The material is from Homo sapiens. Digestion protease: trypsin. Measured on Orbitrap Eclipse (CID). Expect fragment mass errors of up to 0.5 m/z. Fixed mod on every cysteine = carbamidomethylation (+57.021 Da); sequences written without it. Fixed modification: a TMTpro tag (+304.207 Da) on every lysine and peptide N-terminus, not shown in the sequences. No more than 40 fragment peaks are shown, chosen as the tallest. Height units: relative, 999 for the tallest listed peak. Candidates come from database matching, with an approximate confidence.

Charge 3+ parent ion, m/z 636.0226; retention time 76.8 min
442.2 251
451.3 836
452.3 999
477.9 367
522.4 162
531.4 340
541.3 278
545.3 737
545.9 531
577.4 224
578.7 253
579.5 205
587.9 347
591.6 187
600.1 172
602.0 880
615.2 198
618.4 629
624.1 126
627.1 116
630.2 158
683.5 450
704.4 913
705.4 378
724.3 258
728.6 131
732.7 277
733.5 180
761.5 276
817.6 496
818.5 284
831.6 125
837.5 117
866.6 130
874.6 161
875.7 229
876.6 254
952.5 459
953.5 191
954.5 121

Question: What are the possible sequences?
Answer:
  SANFLDHLYVGIPR, probability 0.99

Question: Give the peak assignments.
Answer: 442.2 y4 | 541.3 y5 | 704.4 y6 | 817.6 y7 | 477.9 y8++ | 577.4 b3 | 837.5 b5 | 952.5 b6 | 545.3 b7++ | 602.0 b8++ | 683.5 b9++ | 761.5 b11++ | 866.6 b13++ | 630.2 prec-H2O+++ | 705.4 y6 isotope | 818.5 y7 isotope | 953.5 b6 isotope

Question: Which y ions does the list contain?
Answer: y4, y5, y6, y7 and y8.

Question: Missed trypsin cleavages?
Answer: Missed sites: 0.

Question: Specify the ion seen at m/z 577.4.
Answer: Identity of m/z 577.4: b3 - the first 3 residues (SAN), charge 1+.